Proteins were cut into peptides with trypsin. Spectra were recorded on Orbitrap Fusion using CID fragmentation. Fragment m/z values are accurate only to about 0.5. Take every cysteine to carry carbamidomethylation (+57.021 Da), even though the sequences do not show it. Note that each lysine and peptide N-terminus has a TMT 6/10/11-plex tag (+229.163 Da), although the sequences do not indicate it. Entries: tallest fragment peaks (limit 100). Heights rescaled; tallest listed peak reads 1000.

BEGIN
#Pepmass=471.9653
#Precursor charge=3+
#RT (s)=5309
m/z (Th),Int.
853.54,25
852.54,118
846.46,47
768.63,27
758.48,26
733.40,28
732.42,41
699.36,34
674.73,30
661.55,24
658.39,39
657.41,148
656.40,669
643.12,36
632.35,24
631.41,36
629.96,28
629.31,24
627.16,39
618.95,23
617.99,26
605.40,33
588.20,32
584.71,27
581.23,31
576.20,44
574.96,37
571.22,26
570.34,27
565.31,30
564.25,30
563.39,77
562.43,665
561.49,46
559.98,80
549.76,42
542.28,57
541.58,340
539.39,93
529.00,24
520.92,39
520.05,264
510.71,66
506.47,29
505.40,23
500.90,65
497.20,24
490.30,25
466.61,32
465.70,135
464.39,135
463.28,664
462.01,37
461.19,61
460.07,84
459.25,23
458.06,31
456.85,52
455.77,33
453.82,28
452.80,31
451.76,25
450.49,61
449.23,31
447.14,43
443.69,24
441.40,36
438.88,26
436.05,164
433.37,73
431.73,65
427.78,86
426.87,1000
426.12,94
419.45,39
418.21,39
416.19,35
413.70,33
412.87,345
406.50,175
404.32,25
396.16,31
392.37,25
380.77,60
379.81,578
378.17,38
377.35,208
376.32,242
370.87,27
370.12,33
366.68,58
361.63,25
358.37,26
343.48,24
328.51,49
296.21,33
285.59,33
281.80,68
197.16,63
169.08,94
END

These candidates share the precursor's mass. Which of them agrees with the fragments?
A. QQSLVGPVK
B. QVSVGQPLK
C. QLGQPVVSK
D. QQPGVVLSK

C, i.e. QLGQPVVSK.

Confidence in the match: 99%
Peak labels: {"b6++": 426.87, "b4": 656.40, "y3": 562.43, "y2": 463.28, "y5++": 379.81, "b8++ or y8-H2O++": 520.05, "y1": 376.32, "b4 isotope": 657.41, "y2 isotope": 464.39, "b6": 852.54, "y3 isotope": 563.39, "y5": 758.48, "b6 isotope": 853.54, "y4": 661.55}